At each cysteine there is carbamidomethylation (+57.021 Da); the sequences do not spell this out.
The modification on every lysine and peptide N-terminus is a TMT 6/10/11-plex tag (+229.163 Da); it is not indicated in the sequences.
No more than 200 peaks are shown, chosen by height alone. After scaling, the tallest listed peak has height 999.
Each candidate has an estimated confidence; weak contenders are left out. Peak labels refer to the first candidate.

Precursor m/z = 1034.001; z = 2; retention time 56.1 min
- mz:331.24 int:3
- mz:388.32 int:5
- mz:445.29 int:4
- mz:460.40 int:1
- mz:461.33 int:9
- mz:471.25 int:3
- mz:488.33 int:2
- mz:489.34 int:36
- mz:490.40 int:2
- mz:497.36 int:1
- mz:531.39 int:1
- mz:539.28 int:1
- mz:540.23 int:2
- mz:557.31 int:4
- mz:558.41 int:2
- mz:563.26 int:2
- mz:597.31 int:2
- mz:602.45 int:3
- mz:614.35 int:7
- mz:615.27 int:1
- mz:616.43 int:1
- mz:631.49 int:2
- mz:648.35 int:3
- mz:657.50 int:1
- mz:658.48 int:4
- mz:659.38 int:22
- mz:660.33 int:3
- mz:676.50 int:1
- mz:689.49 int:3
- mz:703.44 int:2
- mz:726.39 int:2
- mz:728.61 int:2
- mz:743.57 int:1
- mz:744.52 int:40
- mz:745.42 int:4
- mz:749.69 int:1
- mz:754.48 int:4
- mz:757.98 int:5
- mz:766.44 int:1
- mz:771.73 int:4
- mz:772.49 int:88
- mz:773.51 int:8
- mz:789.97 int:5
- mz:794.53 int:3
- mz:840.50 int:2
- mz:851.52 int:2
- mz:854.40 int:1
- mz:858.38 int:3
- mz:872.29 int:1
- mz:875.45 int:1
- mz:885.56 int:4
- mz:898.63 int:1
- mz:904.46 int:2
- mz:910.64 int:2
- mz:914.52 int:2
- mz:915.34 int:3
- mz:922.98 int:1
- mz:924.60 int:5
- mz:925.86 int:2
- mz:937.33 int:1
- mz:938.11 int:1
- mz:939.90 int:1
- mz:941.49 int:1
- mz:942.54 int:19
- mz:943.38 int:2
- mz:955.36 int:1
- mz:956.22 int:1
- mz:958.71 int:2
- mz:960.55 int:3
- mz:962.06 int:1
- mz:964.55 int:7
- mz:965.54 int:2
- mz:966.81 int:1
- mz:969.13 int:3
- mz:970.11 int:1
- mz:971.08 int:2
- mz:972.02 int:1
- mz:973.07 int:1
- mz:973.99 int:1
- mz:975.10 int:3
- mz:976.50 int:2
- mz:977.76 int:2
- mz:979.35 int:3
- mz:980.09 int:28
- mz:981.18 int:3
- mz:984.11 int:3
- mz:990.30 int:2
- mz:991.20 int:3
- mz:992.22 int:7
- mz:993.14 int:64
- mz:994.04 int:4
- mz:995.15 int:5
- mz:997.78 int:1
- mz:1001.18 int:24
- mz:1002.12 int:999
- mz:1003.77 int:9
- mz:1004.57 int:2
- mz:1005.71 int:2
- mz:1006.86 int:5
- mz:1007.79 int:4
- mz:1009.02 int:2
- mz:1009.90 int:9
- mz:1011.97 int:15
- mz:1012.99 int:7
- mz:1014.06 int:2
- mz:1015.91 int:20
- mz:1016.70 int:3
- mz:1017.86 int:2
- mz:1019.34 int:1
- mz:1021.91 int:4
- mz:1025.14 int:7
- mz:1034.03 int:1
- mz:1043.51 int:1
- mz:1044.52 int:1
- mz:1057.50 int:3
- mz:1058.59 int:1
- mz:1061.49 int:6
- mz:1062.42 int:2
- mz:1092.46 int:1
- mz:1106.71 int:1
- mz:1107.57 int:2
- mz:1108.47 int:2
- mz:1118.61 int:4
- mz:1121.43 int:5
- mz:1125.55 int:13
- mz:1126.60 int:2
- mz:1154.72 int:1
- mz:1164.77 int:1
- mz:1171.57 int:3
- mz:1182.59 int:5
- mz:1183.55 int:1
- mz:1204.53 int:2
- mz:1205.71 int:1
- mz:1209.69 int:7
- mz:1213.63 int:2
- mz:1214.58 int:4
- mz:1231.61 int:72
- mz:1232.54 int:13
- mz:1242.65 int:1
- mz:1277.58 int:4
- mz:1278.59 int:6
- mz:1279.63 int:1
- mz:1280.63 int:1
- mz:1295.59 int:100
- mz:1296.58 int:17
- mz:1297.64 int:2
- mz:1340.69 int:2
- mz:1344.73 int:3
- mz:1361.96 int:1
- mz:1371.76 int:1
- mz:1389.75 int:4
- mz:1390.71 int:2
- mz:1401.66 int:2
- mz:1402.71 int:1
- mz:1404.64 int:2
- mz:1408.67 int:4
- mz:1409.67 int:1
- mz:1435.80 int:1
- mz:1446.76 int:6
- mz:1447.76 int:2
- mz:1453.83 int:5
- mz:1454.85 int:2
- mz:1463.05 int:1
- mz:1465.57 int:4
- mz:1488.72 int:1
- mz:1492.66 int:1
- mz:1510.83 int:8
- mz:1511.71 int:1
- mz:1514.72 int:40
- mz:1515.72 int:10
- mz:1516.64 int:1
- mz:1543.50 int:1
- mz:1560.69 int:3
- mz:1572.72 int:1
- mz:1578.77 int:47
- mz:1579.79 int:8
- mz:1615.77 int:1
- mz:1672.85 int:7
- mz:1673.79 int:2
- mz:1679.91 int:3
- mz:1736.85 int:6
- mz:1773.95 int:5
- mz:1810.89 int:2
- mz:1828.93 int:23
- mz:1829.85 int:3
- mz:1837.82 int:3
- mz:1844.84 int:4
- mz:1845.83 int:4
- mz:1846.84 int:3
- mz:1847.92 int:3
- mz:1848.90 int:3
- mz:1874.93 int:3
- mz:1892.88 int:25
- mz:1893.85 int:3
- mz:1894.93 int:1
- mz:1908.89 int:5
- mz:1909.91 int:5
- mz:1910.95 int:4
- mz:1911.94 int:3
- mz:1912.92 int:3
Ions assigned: no ion series assigned
Sequence: no confident match

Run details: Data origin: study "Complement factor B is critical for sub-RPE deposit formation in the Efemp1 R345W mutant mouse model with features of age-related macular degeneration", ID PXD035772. Material from Mus musculus was analysed. Whole eyes minus lens; reduction, alkylation, ethanol-chloroform precipitation, trypsin digestion, TMT11 labelling, pooled, high-pH reversed-phase fractionation into 12 fractions, SPS-MS3 on Orbitrap Fusion Lumos. Digestion of the proteins employed trypsin. These are CID spectra acquired on Orbitrap Fusion Lumos. Fragments were measured at unit resolution, so match them within 0.5 m/z.